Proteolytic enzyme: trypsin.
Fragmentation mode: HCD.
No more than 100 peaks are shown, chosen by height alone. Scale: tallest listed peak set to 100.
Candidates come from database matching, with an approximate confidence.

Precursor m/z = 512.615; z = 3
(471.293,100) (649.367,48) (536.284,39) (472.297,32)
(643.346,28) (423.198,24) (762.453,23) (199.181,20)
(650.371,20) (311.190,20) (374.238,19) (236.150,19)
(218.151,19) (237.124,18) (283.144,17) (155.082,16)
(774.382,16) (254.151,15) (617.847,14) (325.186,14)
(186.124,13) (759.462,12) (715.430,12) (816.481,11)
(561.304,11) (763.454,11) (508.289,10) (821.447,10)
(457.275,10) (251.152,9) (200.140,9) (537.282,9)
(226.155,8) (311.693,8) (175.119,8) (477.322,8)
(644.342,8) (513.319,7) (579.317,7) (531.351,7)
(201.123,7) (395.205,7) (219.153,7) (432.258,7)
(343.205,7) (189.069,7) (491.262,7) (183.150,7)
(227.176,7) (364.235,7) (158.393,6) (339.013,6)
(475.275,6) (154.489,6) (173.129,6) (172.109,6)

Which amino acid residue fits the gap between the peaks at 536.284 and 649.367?
The gap comes to 113.083. The residue that fits is leucine or isoleucine (L/I), residue mass 113.084.

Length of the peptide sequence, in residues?
Its length is 15 residues.

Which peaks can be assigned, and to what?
[(155.082, "internal PG"), (189.069, "internal MG"), (199.181, "internal IL-28"), (200.140, "y2-18"), (201.123, "y2-17"), (218.151, "y2"), (219.153, "y2 13C"), (227.176, "internal IL"), (236.150, "y5(2+)"), (251.152, "internal IH"), (254.151, "internal PGV"), (325.186, "b6(2+)"), (364.235, "internal IHI"), (374.238, "y4"), (395.205, "a4"), (423.198, "b4"), (471.293, "y5"), (472.297, "y5 13C"), (477.322, "internal IHIL"), (508.289, "a5"), (536.284, "b5"), (643.346, "y7"), (649.367, "b6"), (650.371, "b6 13C"), (762.453, "b7"), (763.454, "b7 13C"), (774.382, "y8")]

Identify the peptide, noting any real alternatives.
GDIHILLMGDPGVAK (99%)

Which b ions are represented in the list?
b4, b5, b6 and b7.

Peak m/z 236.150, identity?
The signal at m/z 236.150 is annotated y5(2+): the last 5 residues (PGVAK), charge 2+.